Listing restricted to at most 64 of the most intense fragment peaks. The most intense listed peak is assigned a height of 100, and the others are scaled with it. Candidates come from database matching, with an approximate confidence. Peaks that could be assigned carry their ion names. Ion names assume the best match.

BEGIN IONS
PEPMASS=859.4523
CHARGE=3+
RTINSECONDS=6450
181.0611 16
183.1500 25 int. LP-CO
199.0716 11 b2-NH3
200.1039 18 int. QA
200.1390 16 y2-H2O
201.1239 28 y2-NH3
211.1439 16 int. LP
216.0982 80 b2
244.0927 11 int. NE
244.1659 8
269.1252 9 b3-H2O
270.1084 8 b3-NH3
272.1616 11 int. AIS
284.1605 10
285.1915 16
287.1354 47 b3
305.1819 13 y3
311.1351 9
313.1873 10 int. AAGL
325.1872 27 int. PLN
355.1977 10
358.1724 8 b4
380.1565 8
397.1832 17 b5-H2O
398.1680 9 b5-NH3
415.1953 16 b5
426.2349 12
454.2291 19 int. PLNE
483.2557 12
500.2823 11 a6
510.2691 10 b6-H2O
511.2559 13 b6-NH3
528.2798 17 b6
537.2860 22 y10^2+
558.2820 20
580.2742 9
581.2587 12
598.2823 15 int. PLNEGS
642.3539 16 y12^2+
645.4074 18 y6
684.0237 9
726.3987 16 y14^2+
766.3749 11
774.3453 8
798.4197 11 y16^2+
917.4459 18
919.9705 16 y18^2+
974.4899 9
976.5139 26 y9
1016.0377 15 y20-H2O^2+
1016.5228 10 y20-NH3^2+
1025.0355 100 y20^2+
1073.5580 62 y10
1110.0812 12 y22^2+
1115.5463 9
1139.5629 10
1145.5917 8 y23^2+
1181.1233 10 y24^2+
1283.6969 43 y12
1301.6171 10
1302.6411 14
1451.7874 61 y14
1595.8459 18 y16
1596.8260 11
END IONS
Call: SQAAGLPLNEGSPAPLPSEDRAISAK, confident
Modified residues: none | Molecular formula: C110H182N32O39 | Explained intensity: 79% | Bond coverage: 13 of 25 | Protein: Mitochondrial Ribosomal Protein, Large (mrpl-12, O18180) | Precursor neutral mass: 2575.335 Da | Specificity: one end was not made by the enzyme

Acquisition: The study's record names Caenorhabditis elegans and Homo sapiens. Proteins were proteolysed with trypsin. Which instrument and fragmentation? Q Exactive HF and HCD.